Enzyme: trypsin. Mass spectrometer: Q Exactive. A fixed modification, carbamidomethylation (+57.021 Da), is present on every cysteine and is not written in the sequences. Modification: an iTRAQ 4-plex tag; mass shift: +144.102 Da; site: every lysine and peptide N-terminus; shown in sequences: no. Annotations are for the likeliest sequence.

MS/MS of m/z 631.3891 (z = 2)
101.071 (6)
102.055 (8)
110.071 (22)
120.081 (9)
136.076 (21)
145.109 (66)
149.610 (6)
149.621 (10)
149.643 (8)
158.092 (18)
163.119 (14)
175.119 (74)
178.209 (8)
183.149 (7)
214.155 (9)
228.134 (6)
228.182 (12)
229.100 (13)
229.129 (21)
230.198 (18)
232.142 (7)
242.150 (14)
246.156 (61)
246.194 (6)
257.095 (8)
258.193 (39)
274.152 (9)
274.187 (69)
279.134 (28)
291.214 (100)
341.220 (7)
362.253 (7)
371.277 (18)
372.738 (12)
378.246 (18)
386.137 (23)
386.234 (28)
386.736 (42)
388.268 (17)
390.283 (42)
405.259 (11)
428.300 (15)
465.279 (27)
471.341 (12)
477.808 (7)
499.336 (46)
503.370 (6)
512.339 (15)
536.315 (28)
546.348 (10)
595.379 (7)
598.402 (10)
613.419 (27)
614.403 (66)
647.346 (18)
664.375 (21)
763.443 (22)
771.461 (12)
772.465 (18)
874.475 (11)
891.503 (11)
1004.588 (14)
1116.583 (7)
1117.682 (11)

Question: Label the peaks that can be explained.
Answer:
- y1 +K, 291.214
- y2 +S, 378.246
- y3 +S, 465.279
- y4 +A, 536.315
- y5 +Q, 664.375
- y6 +V, 763.443
- y7 +Q, 891.503
- y8 +L, 1004.588
- b1 +L, 258.193
- b2 +L, 371.277
- b3 +Q, 499.336
- b4 +V, 598.402
- y1-17, 274.187
- y5-17, 647.346
- y7-17, 874.475
- a1, 230.198
- a3, 471.341
- int LQV, 341.220
- imm Q, 101.071
- tag ion, 145.109

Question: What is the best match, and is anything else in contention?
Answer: {"LLQVQASSK": 0.99}

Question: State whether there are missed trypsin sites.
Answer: No.

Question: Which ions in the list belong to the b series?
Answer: b1, b2, b3 and b4.

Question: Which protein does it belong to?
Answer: ADP/ATP translocase 4 (Slc25a31, Q3V132), residues 48 to 56.